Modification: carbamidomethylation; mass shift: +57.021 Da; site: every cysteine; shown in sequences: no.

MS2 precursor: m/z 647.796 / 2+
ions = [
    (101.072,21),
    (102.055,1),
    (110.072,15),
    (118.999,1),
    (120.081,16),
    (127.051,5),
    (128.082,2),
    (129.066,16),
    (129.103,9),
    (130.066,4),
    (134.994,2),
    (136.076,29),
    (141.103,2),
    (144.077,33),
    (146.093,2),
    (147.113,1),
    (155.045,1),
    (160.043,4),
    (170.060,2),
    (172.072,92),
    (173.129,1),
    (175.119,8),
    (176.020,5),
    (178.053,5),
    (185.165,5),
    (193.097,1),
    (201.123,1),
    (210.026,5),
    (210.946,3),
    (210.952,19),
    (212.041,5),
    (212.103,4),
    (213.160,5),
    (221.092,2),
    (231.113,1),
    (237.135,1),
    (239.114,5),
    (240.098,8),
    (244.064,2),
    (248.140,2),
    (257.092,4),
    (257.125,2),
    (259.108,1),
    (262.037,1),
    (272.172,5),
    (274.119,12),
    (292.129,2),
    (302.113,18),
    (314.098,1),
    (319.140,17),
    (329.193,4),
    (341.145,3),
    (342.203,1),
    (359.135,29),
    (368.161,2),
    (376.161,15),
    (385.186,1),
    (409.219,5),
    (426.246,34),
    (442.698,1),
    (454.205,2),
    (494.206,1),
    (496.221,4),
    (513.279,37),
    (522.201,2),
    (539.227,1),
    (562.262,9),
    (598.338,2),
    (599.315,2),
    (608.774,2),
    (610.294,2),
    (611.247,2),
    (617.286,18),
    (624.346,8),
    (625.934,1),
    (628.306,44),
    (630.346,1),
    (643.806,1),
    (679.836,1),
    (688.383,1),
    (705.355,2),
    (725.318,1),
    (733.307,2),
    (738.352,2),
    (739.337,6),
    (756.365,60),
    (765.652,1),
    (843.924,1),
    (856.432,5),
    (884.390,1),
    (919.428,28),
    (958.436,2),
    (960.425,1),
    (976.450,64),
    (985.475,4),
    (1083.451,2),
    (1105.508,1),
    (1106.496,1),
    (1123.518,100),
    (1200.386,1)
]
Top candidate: (carb)-QFGYQDSPGPR
Match probability: 0.99
Monoisotopic mass: 1293.5738 Da
Share of listed intensity explained: 75%
Source protein: Zinc finger protein 24 (ZNF24, P17028)
Location: 57-67
Taxon: Homo sapiens
Order not fixed by the main ion series: none
Marked peaks: 1123.518 y10, 172.072 b1, 976.450 y9, 756.365 y7, 628.306 y6, 513.279 y5, 426.246 y4, 144.077 a1, 359.135 b3-NH3, 136.076 Imm-Y, 919.428 y8, 101.072 Imm-Q, 302.113 b2-NH3, 319.140 b2, 120.081 Imm-F, 376.161 b3, 562.262 y10²⁺, 175.119 y1, 739.337 y7-NH3, 272.172 y2, 409.219 y4-NH3, 496.221 int. FGYQ, 329.193 y3, 292.129 int. YQ, 738.352 y7-H2O, 221.092 int. GY, 610.294 y6-H2O, 368.161 int. FGY, 522.201 b4-NH3, 248.140 y5-H2O²⁺, 958.436 y9-H2O, 1105.508 y10-H2O, 193.097 int. GY-CO, 1106.496 y10-NH3, 539.227 b4

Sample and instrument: Sample species: Homo sapiens. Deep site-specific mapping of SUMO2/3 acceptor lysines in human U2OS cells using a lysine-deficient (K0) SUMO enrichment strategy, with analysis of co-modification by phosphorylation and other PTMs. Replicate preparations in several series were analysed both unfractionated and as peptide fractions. Conditions of this sample: strain: U2OS; material: cells; method: Q Exactive HF; fraction: F2. Proteins were subjected to digestion with trypsin. Fragmented by HCD.